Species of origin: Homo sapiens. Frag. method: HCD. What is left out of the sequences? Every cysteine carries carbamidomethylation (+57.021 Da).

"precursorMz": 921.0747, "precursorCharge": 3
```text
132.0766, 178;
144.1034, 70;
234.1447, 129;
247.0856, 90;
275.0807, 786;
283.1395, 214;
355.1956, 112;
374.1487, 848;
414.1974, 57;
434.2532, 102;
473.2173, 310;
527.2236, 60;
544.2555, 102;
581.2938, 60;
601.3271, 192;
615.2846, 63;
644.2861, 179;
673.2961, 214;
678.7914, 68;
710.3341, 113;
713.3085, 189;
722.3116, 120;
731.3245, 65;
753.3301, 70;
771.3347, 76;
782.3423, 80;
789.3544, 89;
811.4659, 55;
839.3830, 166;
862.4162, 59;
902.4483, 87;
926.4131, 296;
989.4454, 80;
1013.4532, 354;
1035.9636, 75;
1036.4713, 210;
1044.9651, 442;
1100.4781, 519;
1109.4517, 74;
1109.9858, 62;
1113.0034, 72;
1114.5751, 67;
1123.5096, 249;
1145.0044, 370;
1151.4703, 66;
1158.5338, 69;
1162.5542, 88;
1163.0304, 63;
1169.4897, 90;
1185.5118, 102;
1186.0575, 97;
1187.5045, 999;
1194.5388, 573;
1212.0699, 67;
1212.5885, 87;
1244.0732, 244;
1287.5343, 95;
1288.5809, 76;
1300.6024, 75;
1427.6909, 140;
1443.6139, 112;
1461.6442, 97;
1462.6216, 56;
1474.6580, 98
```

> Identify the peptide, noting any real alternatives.
NCVVAEPEKMESSISSSSEEM(ox)SLSK (confidence 99%)

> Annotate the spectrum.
{"y2": 234.1447, "y4": 434.2532, "y5": 581.2938, "y6": 710.3341, "y7": 839.3830, "y8": 926.4131, "y9": 1013.4532, "y10": 1100.4781, "y11": 1187.5045, "y12": 1300.6024, "y14": 1474.6580, "y19^2": 1044.9651, "y21^2": 1145.0044, "y22^2": 1194.5388, "y23^2": 1244.0732, "b2": 275.0807, "b3": 374.1487, "b4": 473.2173, "b5": 544.2555, "b6": 673.2961, "b10": 1158.5338, "b11^2": 644.2861, "b13": 1461.6442, "b13^2": 731.3245, "y8-64": 862.4162, "y11-64": 1123.5096, "y11-18": 1169.4897, "y19-18^2": 1035.9636, "y19-17^2": 1036.4713, "y21-64^2": 1113.0034, "y23-64^2": 1212.0699, "b5-17": 527.2236, "b7-17": 753.3301, "b12-18^2": 678.7914, "b13-18": 1443.6139, "b13-18^2": 722.3116, "a2": 247.0856, "int(PEK)": 355.1956, "int(PEKME)": 615.2846}

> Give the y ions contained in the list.
y2, y4, y5, y6, y7, y8, y9, y10, y11, y12, y14, y19, y21, y22 and y23.

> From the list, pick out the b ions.
b2, b3, b4, b5, b6, b10, b11 and b13.